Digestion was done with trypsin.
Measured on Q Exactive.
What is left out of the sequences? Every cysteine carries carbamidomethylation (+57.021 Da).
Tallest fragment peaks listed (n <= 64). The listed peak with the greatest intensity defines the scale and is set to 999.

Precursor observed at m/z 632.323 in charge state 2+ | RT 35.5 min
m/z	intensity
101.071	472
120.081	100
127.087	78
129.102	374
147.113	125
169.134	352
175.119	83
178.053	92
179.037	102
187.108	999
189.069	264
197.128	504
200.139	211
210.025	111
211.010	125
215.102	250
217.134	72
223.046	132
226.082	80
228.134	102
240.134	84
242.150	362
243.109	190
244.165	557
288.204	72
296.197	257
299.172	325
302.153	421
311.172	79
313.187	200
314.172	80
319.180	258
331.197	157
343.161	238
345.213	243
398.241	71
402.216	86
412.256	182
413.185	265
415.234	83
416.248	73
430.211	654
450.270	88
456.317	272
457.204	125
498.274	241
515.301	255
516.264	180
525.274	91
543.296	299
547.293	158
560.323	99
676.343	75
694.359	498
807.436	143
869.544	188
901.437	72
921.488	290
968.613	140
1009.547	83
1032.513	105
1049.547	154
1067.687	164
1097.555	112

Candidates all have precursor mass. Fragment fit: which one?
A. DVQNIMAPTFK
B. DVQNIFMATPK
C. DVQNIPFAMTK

Answer: B
Tally of matched b and y ions: 9 for A, 13 for B and 9 for C.

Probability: 99%
Peak annotations: 147.113 [y1], 244.165 [y2], 345.213 [y3], 416.248 [y4], 547.293 [y5], 694.359 [y6], 807.436 [y7], 921.488 [y8], 1049.547 [y9], 525.274 [y9++], 215.102 [b2], 343.161 [b3], 457.204 [b4], 129.102 [y1-H2O], 398.241 [y4-H2O], 676.343 [y6-H2O], 1032.513 [y9-NH3], 187.108 [a2], 101.071 [imm. Q], 120.081 [imm. F]